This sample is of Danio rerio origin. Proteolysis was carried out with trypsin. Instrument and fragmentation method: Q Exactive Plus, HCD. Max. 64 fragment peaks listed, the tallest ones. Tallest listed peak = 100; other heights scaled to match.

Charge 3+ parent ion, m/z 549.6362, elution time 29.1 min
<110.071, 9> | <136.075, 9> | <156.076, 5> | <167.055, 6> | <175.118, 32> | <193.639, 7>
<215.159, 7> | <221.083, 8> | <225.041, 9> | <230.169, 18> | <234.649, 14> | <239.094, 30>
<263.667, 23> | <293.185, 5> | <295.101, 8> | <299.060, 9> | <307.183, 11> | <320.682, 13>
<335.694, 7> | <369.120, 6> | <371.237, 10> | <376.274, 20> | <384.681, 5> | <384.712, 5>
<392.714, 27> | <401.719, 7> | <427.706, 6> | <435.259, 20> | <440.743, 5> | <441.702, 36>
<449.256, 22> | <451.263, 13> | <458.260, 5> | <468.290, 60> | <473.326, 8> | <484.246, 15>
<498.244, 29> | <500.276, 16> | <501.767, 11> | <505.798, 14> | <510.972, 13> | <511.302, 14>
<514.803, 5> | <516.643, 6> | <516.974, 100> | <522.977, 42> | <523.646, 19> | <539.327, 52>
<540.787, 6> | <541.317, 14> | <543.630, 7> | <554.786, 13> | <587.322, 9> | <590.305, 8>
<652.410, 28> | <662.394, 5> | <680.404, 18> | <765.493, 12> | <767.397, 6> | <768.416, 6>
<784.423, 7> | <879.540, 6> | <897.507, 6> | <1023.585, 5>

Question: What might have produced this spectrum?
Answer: {"(tmt)-RAS(ph)SGNLLAPPVR": 0.98}

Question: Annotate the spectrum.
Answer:
ion	m/z
y1	175.12
b1++	193.64
cleaved tag	230.17
y4++	234.65
b3-H3PO4++	263.67
b4-H3PO4++	307.18
b5-H3PO4++	335.69
y3	371.24
b5++	384.68
b6-H3PO4++	392.71
b6++	441.70
b7-H3PO4++	449.26
y4-NH3	451.26
y4	468.29
b7++	498.24
b8-H3PO4++	505.80
prec-H3PO4+++	516.97
y5	539.33
b9-H3PO4++	541.32
prec-H2O+++	543.63
b8++	554.79
b9++	590.31
y6	652.41
y7	765.49
b6-H3PO4	784.42
y8	879.54
b7-H3PO4	897.51
y10	1023.59

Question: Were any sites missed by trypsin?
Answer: 1 (after R1).

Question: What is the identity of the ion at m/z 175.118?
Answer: The peak at m/z 175.118 belongs to y1, i.e. the last residue (R), charge 1+.